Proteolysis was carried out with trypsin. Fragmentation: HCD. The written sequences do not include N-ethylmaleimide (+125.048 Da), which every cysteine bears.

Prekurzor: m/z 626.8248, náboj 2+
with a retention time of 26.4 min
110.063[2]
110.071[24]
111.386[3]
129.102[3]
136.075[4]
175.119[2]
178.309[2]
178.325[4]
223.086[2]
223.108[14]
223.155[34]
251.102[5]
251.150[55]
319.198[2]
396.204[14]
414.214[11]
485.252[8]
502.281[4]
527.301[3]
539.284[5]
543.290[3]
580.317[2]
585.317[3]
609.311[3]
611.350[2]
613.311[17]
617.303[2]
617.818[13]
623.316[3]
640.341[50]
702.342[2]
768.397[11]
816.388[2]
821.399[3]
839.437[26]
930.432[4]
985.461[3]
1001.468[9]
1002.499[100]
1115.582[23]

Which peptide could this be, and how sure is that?
HLYAQPPSSPR
P(correct): 99%

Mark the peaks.
imm. H = 110.071, imm. Y = 136.075, y1 = 175.119, a2 = 223.155, b2 = 251.150, b3-H2O = 396.204, b3 = 414.214, b4 = 485.252, y5 = 543.290, a5 = 585.317, b5 = 613.311, p-H2O++ = 617.818, y6-NH3 = 623.316, y6 = 640.341, y7 = 768.397, y8 = 839.437, y9 = 1002.499, y10 = 1115.582

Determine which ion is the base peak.
m/z 1002.499 corresponds to y9, i.e. the last 9 residues (YAQPPSSPR), charge 1+.

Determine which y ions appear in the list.
y1, y5, y6, y7, y8, y9 and y10.